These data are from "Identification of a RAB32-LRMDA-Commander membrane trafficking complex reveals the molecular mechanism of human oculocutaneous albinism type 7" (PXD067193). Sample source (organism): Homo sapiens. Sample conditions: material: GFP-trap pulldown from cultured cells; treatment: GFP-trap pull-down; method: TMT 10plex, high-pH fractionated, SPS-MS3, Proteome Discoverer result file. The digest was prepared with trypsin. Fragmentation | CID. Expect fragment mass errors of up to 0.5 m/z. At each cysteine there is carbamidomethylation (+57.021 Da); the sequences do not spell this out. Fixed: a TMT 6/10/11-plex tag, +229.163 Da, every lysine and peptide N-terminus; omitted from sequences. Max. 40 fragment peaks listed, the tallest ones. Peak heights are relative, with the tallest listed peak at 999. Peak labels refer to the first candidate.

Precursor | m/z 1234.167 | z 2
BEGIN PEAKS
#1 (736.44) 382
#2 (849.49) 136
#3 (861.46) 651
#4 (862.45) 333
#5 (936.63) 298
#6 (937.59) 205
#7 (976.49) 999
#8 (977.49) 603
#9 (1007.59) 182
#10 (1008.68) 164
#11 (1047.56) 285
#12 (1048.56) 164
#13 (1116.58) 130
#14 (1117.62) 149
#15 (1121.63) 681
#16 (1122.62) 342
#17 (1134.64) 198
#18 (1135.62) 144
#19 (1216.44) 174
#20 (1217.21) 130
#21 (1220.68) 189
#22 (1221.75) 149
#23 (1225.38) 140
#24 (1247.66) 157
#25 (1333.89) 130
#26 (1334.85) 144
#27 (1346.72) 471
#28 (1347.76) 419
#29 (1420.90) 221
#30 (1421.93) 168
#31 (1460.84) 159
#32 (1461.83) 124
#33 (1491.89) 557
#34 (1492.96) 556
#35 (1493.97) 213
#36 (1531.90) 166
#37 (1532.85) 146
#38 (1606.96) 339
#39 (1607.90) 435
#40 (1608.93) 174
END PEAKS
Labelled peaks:
976.49: b8
1121.63: y9
861.46: b7
977.49: b8 isotope
1491.89: y13
1492.96: y13 isotope
1346.72: b12
1347.76: b12 isotope
736.44: y5
1122.62: y9 isotope
1606.96: y14
862.45: b7 isotope
936.63: y7
1047.56: b9
1420.90: y12
937.59: y7 isotope
1134.64: b10
1220.68: y10
1007.59: y8
1421.93: y12 isotope
1531.90: b14
1048.56: b9 isotope
1460.84: b13
1247.66: b11
1221.75: y10 isotope
1532.85: b14 isotope
1135.62: b10 isotope
1225.38: p-H2O²⁺
849.49: y6
1116.58: b10-H2O
1333.89: y11
1461.83: b13 isotope
Leading candidate: ALSSSADDASLVNASISSSVK
Match confidence: high
Elemental formula: C98[13C]8H181N25[15N]2O39
Calculated monoisotopic mass: 2466.3219 Da
Explained intensity: 86%
Bonds covered: 10 of 20
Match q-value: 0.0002
Protein's organism: Homo sapiens